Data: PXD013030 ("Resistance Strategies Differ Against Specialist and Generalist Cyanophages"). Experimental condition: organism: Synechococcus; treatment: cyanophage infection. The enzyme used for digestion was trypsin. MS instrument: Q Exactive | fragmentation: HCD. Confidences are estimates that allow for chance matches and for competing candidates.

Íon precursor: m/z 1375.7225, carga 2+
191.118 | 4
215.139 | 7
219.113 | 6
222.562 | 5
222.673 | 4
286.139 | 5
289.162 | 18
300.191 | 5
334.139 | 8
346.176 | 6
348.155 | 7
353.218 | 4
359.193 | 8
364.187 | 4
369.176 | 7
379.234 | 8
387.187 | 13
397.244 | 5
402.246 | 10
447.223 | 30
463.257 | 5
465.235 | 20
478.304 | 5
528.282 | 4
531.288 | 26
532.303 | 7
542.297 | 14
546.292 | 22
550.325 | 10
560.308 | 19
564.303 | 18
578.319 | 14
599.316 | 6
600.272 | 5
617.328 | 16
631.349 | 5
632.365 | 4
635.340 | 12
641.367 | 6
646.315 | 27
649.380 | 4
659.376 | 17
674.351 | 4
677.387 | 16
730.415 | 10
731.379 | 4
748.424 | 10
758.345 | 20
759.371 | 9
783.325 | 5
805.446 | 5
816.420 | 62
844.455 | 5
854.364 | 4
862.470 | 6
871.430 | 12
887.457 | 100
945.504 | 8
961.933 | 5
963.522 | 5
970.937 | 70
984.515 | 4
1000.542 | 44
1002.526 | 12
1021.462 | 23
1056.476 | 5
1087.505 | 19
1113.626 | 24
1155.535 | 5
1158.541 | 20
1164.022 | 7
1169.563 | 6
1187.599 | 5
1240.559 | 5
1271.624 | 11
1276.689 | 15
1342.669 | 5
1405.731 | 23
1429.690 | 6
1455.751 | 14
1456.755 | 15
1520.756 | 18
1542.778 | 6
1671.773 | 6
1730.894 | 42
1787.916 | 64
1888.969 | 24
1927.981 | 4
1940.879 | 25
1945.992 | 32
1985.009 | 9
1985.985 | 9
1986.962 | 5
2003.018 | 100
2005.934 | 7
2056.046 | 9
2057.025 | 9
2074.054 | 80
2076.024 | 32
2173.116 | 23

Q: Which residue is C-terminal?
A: Arginine [R].

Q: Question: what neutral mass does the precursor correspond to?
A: 2749.430 Da; that is (m/z − 1.00728) times 2.

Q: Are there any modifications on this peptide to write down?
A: No reportable modification.

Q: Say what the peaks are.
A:
289.162 y2 +NR
402.246 y3 +I
531.288 y4 +E
646.315 y5 +D
816.420 y7 +GL
887.457 y8 +A
1000.542 y9 +I
1113.626 y10 +L
1276.689 y11 +Y
1405.731 y12 +E
1520.756 y13 +D
1730.894 y15 +PL
1787.916 y16 +G
1888.969 y17 +T
1945.992 y18 +G
2003.018 y19 +G
2074.054 y20 +A
2173.116 y21 +V
215.139 b2 +IT
465.235 b4 +YS
578.319 b5 +L
677.387 b6 +V
748.424 b7 +A
805.446 b8 +G
862.470 b9 +G
963.522 b10 +T
1927.981 y18-H2O
1985.009 y19-H2O
1985.985 y19-NH3
2056.046 y20-H2O
2057.025 y20-NH3
447.223 b4-H2O
560.308 b5-H2O
659.376 b6-H2O
730.415 b7-H2O
844.455 b9-H2O
945.504 b10-H2O
1002.526 b11-H2O
550.325 a5
286.139 int(GLD)
300.191 int(SLV)
346.176 int(YSL-H2O)
364.187 int(YSL)
463.257 int(YSLV)

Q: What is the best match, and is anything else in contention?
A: ITYSLVAGGTGPLDEYLIAGLDEINR 99%